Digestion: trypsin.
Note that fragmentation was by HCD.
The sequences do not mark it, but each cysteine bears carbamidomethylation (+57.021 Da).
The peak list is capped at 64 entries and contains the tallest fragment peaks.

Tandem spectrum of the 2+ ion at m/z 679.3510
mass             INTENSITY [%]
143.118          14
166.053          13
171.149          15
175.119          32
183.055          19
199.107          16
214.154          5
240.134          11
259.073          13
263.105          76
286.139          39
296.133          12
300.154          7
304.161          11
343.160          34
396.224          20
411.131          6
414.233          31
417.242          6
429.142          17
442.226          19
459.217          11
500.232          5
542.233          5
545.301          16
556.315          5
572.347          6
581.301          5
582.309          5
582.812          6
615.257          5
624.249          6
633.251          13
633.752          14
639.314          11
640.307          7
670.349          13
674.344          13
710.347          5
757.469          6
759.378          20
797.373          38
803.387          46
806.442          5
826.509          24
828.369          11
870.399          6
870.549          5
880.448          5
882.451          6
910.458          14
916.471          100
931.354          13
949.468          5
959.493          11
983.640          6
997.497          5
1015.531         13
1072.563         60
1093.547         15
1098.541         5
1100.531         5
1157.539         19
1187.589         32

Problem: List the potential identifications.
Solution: [Acetyl]-KDGVLEEQIER (very likely)

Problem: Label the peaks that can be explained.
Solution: 175.119 -> y1 | 304.161 -> y2 | 417.242 -> y3 | 545.301 -> y4 | 674.344 -> y5 | 803.387 -> y6 | 916.471 -> y7 | 1015.531 -> y8 | 1072.563 -> y9 | 1187.589 -> y10 | 286.139 -> b2 | 343.160 -> b3 | 442.226 -> b4 | 143.118 -> a1 | 414.233 -> a4 | 670.349 -> precursor-H2O^2+ | 500.232 -> int(LEEQ)

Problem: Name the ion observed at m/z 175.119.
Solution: The ion at m/z 175.119 is y1, corresponding to the last residue (R), charge 1+.